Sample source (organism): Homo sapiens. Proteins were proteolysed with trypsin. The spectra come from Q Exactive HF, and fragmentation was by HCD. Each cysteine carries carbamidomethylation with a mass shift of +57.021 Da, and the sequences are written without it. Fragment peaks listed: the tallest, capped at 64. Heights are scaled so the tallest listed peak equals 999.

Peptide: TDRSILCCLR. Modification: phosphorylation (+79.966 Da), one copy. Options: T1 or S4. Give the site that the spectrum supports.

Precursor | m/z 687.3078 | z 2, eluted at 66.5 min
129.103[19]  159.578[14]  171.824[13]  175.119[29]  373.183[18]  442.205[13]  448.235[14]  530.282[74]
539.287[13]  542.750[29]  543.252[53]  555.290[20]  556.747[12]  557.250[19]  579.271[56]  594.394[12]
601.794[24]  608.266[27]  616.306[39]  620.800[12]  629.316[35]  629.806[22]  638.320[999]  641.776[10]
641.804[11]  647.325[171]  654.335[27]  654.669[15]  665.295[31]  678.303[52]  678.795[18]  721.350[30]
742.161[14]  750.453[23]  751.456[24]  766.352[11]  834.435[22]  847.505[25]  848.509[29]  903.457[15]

Site = S4; peptide = TDRS[Phospho]ILCCLR. Placement on S4 fits b3 at 373.183 and y8++ at 579.271; placement on T1 does not.

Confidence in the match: very high
Assignments: {"638.320": "parent-H3PO4++", "530.282": "y8-H3PO4++", "579.271": "y8++", "678.303": "parent-H2O++", "721.350": "y5", "175.119": "y1", "608.266": "y4", "834.435": "y6", "555.290": "b5-H3PO4", "678.795": "parent-NH3++", "373.183": "b3", "903.457": "y7-H3PO4", "448.235": "y3", "442.205": "b4-H3PO4", "766.352": "b6"}